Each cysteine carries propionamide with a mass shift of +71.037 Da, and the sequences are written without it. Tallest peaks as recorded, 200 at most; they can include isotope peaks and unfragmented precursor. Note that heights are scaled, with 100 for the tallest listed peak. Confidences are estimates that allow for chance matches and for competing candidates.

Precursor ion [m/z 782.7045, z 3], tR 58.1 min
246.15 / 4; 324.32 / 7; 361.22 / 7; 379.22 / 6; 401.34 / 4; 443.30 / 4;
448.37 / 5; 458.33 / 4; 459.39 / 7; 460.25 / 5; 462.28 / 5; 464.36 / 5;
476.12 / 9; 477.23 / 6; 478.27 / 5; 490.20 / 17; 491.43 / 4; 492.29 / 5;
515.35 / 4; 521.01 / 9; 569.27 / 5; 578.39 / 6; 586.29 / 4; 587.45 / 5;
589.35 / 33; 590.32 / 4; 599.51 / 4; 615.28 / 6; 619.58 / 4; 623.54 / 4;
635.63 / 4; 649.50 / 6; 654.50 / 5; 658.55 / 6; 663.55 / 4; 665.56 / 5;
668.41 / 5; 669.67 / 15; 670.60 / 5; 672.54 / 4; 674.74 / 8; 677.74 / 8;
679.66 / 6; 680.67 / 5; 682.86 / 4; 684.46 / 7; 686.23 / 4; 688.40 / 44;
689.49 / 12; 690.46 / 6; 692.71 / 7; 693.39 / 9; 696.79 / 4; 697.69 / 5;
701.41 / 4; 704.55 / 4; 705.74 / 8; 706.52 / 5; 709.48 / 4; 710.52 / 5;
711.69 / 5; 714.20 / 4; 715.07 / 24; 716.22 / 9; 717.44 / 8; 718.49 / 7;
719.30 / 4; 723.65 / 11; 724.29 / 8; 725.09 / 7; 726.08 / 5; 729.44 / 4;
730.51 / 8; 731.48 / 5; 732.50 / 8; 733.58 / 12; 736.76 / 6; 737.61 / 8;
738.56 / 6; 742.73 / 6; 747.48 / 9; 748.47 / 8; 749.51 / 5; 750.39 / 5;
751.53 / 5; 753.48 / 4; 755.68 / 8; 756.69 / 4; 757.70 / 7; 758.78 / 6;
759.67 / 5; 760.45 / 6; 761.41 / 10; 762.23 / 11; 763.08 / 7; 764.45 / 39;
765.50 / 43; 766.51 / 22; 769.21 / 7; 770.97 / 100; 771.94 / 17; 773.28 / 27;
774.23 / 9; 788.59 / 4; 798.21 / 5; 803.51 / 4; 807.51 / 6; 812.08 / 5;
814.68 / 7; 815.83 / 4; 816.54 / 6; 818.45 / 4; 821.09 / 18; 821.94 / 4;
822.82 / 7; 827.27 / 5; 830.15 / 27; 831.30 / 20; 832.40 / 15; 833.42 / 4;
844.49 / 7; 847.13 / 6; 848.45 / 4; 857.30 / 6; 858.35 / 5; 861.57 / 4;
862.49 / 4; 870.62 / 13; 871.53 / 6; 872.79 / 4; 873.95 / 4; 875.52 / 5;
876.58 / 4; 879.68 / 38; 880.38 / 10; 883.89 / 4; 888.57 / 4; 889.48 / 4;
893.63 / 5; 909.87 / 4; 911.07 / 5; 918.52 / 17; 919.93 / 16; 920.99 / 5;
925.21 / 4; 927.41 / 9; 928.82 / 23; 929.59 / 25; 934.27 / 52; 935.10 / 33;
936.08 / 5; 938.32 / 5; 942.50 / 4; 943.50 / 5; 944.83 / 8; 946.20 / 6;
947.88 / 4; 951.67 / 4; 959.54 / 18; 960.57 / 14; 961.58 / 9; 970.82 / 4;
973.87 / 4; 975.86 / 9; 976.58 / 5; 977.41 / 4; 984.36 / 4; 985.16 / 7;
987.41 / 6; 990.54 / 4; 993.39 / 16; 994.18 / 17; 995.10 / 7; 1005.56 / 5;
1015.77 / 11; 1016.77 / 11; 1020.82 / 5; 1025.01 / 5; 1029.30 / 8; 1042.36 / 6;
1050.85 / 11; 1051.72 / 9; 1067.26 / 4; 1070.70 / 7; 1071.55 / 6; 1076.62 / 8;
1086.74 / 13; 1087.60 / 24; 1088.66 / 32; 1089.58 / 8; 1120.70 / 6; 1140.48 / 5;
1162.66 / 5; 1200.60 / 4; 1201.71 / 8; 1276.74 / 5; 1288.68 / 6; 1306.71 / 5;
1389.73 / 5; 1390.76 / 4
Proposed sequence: EHNQAIAYLDDGTMVVVEDAR, 99%
Modified residues: none
Formula: C99H156N28O36S
Monoisotopic mass: 2345.0958 Da
Precursor error: -1.7 ppm
Matched intensity: 22%
Bonds covered: 12 of 20
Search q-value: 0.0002
Stretches of unproven order: E1-I6, G12-T13, M14-V15
Fragment ions: y2 (246.15); y3 (361.22); y4 (490.20); y5 (589.35); y6 (688.40); y8 (918.52); y10 (1076.62); y12 (1306.71); b6 (693.39); b7 (764.45); b8 (927.41); b9 2+ (521.01); b13 2+ (715.07); b15 2+ (830.15); b16 2+ (879.68); b18 2+ (993.39); b20 2+ (1086.74); b7-NH3 (747.48); b15-H2O 2+ (821.09); b16-H2O 2+ (870.62); y17 2+ or b17-H2O 2+ (919.93); y5 13C (590.32); y6 13C (689.49)

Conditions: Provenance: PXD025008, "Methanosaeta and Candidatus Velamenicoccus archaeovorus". Experimental condition: run type: fraction series; organism: Methanosaeta and Candidatus Velamenicoccus archaeovorus (enrichment culture); material: cells; medium: methanogenic medium with limonene as carbon source; extract: 10 000 S pellet (10kS cells); fraction: gel slice 02. Enzymatic digestion was performed using trypsin. Spectra from LTQ Orbitrap Velos, fragmentation method CID. Fragment masses are of low resolution, good to about 0.5 m/z.